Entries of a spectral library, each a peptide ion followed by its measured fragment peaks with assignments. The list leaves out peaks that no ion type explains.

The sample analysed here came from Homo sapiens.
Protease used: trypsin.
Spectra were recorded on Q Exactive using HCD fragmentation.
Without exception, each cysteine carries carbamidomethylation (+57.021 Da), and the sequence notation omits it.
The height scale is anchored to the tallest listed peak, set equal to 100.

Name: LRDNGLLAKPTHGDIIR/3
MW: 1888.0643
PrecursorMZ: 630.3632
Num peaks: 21
158.09 10 y1-NH3
175.12 100 y1
288.20 11 y2
335.19 15 b6++
355.70 32 y6++
401.29 25 y3
406.23 24 y7++
454.75 23 y8++
556.28 12 b5
573.34 33 y5
641.37 13 a6
669.37 28 b6
710.40 24 y6
754.46 22 a7
782.45 29 b7
811.44 21 y7
825.49 28 a8
853.49 38 b8
890.48 10 y8-H2O
908.49 93 y8
981.59 36 b9
Probability correct: 0.99

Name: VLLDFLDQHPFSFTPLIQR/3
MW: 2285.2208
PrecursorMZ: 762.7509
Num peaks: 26
175.12 38 y1
185.16 78 a2
213.16 49 b2
303.18 5 y2
342.20 10 internal LLD
376.19 30 internal LDF
381.15 9 internal DQH
416.26 3 y3
489.27 4 internal LLDF
491.21 23 internal DFLD
494.24 5 internal LDQH
603.34 3 y10++
626.40 22 y5
662.86 4 y11-H2O++
671.87 3 y11++
727.45 5 y6
793.40 3 y13++
874.51 9 y7
923.48 4 y15++
923.99 5 y15++ iso1
961.54 14 y8
1108.60 11 y9
1187.67 3 y10-H2O
1188.64 3 y10-NH3
1205.67 100 y10
1342.73 9 y11
Probability correct: 0.99